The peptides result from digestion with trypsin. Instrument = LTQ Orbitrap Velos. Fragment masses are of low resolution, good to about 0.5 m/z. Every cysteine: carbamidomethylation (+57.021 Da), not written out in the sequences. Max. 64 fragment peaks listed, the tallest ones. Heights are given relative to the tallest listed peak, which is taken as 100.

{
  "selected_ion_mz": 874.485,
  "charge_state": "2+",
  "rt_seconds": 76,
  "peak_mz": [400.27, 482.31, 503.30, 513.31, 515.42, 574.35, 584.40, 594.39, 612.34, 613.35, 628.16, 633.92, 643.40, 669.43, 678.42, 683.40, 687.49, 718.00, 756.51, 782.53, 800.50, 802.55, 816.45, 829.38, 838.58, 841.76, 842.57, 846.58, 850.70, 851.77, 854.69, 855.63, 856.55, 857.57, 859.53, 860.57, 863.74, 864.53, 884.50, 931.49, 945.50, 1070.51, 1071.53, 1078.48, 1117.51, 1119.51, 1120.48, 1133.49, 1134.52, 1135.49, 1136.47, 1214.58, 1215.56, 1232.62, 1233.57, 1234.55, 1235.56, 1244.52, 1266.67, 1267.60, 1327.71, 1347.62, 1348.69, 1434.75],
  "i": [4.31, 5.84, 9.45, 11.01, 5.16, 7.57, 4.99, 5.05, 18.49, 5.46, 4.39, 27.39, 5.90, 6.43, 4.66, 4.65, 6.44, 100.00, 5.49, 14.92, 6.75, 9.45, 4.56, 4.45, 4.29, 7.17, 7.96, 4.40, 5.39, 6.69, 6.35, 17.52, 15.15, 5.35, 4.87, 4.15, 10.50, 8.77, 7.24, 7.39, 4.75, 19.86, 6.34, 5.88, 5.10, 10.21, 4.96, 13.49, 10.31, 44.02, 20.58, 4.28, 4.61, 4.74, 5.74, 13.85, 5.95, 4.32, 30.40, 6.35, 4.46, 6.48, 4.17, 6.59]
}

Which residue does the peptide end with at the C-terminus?
It is arginine (R).

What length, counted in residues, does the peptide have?
Peptide length = 16 residues.

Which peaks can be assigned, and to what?
y4: 515.42
y5 +Q: 643.40
y6 +L: 756.51
y7 +Q: 884.50
y9 +GE: 1070.51
y11 +PV: 1266.67
y11^2+: 633.92
y12^2+ +A: 669.43
y13 +P: 1434.75
y13^2+: 718.00
y14^2+ +E: 782.53
b5: 482.31
b7 +PV: 678.42
b12: 1233.57
b13 +N: 1347.62
b12-H2O: 1215.56
y9 iso1: 1071.53
y11 iso1: 1267.60
b13 iso1: 1348.69

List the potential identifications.
LAEPAPVGEQLQNILR - almost certain